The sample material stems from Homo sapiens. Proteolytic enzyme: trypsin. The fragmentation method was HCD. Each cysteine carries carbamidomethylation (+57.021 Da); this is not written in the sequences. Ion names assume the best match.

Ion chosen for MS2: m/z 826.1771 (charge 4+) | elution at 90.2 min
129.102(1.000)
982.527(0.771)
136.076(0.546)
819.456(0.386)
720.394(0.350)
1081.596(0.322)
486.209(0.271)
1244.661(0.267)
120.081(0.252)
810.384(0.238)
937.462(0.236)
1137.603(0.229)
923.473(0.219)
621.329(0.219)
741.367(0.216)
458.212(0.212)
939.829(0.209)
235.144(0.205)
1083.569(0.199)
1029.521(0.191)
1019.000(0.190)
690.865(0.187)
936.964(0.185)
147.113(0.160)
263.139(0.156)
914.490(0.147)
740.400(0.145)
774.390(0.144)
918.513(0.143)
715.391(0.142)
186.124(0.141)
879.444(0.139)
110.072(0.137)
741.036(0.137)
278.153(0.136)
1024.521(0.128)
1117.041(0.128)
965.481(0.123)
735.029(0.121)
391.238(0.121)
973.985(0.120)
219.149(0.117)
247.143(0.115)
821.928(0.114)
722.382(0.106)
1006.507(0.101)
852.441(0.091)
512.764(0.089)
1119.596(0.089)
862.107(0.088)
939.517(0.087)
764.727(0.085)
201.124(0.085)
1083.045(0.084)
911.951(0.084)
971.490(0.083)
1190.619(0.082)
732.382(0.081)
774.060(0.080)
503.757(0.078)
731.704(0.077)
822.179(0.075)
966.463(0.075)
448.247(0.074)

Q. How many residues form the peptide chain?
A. 28 amino acid residues.

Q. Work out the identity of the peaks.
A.
mz,ion
110.072,Imm-H
129.102,y1-H2O
136.076,Imm-Y
147.113,y1
186.124,internal GK
201.124,internal VT
235.144,internal VY-CO
263.139,internal VY
278.153,y2
391.238,y3
458.212,a4
486.209,b4
503.757,b9-H2O(2+)
512.764,b9(2+)
621.329,y5
690.865,b12(2+)
715.391,y12(2+)
720.394,y6
740.400,b13(2+)
741.036,b19(3+)
741.367,b19(3+) iso1
774.060,b20(3+)
774.390,b20(3+) iso1
810.384,b7
819.456,y7
821.928,b14(2+)
879.444,b15(2+)
911.951,y15(2+)
923.473,b8
936.964,b16(2+)
937.462,b16(2+) iso1
982.527,y8
1006.507,b9-H2O
1019.000,y17(2+)
1024.521,b9
1029.521,b18(2+)
1081.596,y9
1083.045,y18(2+)
1119.596,b10-H2O
1137.603,b10
1244.661,y10

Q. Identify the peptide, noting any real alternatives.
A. YGQHPNIITLKDVYDDGKYVYVVTELMK (99%)